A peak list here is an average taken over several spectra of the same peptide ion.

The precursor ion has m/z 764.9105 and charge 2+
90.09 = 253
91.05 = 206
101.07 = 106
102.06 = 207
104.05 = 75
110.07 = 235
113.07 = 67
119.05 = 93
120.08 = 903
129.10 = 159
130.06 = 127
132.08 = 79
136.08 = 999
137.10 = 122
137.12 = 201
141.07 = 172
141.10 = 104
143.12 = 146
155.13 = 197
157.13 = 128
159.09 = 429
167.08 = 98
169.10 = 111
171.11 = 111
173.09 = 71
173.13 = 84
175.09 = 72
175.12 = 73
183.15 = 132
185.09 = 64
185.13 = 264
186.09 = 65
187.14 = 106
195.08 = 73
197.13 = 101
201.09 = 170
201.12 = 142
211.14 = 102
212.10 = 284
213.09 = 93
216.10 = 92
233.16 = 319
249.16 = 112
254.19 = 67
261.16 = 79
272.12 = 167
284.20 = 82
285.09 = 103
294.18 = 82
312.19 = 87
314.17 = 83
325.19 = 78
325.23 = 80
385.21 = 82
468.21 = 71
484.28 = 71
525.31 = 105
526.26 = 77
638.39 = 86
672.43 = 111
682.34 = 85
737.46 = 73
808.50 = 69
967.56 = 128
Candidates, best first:
- IFWDPATDTLTIK(+8): 0.90
Source protein: Nucleoid-associated protein YejK (yejK, P33920)
Residues: 305-317
Organism: Escherichia coli
Order taken from the database: I1-F2, W3-D4, P5-I12
Peak labels: 155.13 -> y1 | 967.56 -> y9 | 484.28 -> y9²⁺ | 261.16 -> b2 | 137.12 -> y1-H2O | 233.16 -> a2 | 120.08 -> immonium F | 159.09 -> immonium W

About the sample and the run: Taxonomy: Escherichia coli. Fragmentation: HCD.